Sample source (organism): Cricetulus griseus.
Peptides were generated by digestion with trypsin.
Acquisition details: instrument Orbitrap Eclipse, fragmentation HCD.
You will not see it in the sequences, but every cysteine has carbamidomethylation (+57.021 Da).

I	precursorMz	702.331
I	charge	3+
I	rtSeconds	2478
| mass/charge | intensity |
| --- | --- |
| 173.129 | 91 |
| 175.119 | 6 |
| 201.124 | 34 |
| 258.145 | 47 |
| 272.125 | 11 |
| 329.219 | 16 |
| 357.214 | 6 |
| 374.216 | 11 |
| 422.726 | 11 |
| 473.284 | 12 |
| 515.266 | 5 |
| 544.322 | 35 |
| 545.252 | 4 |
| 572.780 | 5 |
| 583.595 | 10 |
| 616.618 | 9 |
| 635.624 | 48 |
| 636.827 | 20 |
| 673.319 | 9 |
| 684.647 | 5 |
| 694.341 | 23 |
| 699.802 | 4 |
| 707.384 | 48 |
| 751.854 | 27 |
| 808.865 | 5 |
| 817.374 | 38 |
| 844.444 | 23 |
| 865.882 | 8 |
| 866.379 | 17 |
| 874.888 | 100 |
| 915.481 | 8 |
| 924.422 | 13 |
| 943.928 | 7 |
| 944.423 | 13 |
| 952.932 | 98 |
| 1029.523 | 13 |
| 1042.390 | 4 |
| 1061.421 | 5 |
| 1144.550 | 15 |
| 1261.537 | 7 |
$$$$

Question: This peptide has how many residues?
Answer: Residues: 19.

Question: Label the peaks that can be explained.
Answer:
175.119: y1 +R
374.216: y3 +QA
473.284: y4 +V
544.322: y5 +A
707.384: y6 +Y
844.444: y7 +H
422.726: y7++
915.481: y8 +A
1029.523: y9 +N
515.266: y9++
1144.550: y10 +D
572.780: y10++
636.827: y11++ +K
694.341: y12++ +D
751.854: y13++ +D
817.374: y14++ +M
874.888: y15++ +D
924.422: y16++ +V
616.618: y16+++
952.932: y17++ +G
635.624: y17+++
673.319: y18+++ +L
201.124: b2 +SL
258.145: b3 +G
357.214: b4 +V
1261.537: b12
699.802: b13++ +H
866.379: b16++ +YAV
808.865: y14-NH3++
865.882: y15-H2O++
943.928: y17-H2O++
944.423: y17-NH3++
173.129: a2
329.219: a4
272.125: int. GVD

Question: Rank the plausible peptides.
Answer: SLGVDMDDKDNAHYAVQAR (99%)